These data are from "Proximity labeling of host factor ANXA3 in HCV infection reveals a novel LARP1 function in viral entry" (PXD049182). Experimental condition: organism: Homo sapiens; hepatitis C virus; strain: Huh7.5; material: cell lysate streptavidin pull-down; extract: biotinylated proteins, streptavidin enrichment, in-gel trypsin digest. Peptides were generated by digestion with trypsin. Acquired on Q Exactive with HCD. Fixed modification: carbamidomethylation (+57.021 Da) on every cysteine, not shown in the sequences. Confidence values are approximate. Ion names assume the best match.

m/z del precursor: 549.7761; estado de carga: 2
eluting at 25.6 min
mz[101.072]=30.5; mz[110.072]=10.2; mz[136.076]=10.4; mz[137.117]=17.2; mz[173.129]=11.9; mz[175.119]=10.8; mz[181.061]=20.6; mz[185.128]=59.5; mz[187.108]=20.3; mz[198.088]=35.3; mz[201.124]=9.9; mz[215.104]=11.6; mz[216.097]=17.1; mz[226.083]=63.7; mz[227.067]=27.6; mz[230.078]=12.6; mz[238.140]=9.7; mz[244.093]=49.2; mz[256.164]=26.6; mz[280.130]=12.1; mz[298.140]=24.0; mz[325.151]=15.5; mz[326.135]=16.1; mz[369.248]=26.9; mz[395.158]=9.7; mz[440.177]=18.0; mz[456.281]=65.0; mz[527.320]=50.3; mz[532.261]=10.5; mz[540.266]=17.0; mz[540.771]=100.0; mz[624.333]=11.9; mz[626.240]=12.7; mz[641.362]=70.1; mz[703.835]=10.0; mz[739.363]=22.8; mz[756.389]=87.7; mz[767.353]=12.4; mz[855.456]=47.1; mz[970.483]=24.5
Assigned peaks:
185.128: y1 +R[+10.0083]
256.164: y2 +A
369.248: y3 +L
456.281: y4 +S
527.320: y5 +A
641.362: y6 +N
756.389: y7 +D
855.456: y8 +V
970.483: y9 +D
244.093: b2 +QD
624.333: y6-17
739.363: y7-17
226.083: b2-18
227.067: b2-17
325.151: b3-18
326.135: b3-17
440.177: b4-18
626.240: b6-17
101.072: a1
216.097: a2
540.771: precursor-18^2+
173.129: internal-SL-28
187.108: internal-DV-28
201.124: internal-SL
215.104: internal-DV
230.078: internal-DN
Putative peptide: QDVDNASLAR[+10.0083] - 0.99
Calculated mass: 1097.5341 Da
Share of listed intensity explained: 81%
Cleavages seen: 9 of 9
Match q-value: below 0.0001
Stretches of unproven order: none